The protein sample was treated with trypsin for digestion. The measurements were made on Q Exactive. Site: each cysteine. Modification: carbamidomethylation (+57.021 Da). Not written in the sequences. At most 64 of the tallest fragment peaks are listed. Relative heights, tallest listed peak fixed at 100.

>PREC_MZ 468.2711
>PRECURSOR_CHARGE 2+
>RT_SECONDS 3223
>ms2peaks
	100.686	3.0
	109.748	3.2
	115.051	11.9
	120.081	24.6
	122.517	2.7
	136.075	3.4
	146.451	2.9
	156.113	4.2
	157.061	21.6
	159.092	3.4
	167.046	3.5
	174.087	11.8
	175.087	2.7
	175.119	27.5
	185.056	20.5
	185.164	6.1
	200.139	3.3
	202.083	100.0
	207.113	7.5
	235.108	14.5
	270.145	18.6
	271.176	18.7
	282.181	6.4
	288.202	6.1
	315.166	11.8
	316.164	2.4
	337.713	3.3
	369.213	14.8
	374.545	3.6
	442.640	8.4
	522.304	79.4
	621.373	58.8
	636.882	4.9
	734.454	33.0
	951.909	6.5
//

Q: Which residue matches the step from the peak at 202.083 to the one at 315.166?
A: For a gap of 113.083, the match is leucine or isoleucine (L/I), with residue mass 113.084.

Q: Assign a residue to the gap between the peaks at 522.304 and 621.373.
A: A gap of 99.069 fits valine (V), residue mass 99.068.

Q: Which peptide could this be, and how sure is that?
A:
1. SNLVSFLR | 0.99

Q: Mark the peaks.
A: F immonium at 120.08, a2 at 174.09, y1 at 175.12, b2-NH3 at 185.06, b2 at 202.08, int(SF-CO) at 207.11, int(SF) at 235.11, y2-NH3 at 271.18, y2 at 288.20, b3 at 315.17, y4 at 522.30, y5 at 621.37, y6 at 734.45

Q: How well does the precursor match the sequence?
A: By calculation the m/z is 468.2691, which means an error of +4.3 ppm.

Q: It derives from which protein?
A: Uncharacterized protein (HMPREF9195_01868, A0AA87NLK1, Treponema medium), residues 343 to 350.